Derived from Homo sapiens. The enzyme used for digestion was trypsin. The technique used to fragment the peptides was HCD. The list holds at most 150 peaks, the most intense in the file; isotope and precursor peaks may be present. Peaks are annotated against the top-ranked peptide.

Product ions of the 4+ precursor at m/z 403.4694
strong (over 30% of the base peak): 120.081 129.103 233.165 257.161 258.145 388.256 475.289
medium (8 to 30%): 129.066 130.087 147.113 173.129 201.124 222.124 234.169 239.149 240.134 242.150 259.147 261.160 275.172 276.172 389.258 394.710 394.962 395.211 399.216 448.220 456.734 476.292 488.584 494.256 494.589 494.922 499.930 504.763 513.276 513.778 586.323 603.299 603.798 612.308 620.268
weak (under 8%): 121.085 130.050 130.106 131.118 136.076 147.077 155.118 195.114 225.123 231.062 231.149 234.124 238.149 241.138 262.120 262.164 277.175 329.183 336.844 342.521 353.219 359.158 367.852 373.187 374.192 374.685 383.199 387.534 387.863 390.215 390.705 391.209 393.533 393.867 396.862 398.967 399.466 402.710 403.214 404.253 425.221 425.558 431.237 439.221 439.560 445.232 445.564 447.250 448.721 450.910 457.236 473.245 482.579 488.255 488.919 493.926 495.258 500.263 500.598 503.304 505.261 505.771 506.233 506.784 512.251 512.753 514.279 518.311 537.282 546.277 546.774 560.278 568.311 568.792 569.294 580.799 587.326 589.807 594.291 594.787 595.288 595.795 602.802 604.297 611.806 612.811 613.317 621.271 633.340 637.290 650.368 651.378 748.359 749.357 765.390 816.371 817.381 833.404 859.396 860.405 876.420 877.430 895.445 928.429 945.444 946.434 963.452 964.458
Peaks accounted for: immonium F (120.08) | immonium F iso1 (121.09) | y1-H2O (129.10) | y1-NH3 (130.09) | y1-H2O iso1 (130.11) | y1 (147.11) | SI-CO internal (173.13) | SI internal (201.12) | DD internal (231.06) | a2 (233.17) | NF-CO internal (234.12) | a2 iso1 (234.17) | y4++ (238.15) | IQ internal (242.15) | y2-H2O (257.16) | y2-NH3 (258.15) | y2-NH3 iso1 (259.15) | b2 (261.16) | NF internal (262.12) | b2 iso1 (262.16) | y2 (275.17) | FK internal (276.17) | FK internal iso1 (277.18) | QSI internal (329.18) | b8+++ (336.84) | KDD internal (359.16) | y3 (388.26) | y3 iso1 (389.26) | FKN internal (390.22) | prec-H2O++++ (398.97) | prec-NH3++++ (399.22) | prec-NH3++++ iso1 (399.47) | b7++ (447.25) | y11+++ (450.91) | y4 (475.29) | y4 iso1 (476.29) | y12+++ (499.93) | y12+++ iso1 (500.26) | y12+++ iso2 (500.60) | b4 (503.30) | b8++ (504.76) | b8++ iso1 (505.26) | KNFK internal (518.31) | FKNF internal (537.28) | y9-NH3++ (546.28) | y9-NH3++ iso1 (546.77) | b9-NH3++ (560.28) | b9++ (568.79) | b9++ iso1 (569.29) | y5-NH3 (586.32) | y5-NH3 iso1 (587.33) | y10-H2O++ (602.80) | b10-H2O++ (603.30) | b10-H2O++ iso1 (603.80) | b10-H2O++ iso2 (604.30) | y10++ (611.81) | b10++ (612.31) | b10++ iso1 (612.81) | b10++ iso2 (613.32) | b5-NH3 (633.34) | b5 (650.37) | y7-NH3 (816.37) | y7-NH3 iso1 (817.38) | y7 (833.40)
Likeliest peptide: LFKNFKDDQSIQK [confident, 99%]
Modified residues: none; Molecular formula: C73H115N19O22; Theoretical neutral mass: 1609.8464 Da; Error: +1.3 ppm; Matched intensity: 64%; Protein: Interferon gamma (IFNG, P01579); Neutral mass: 1609.848 Da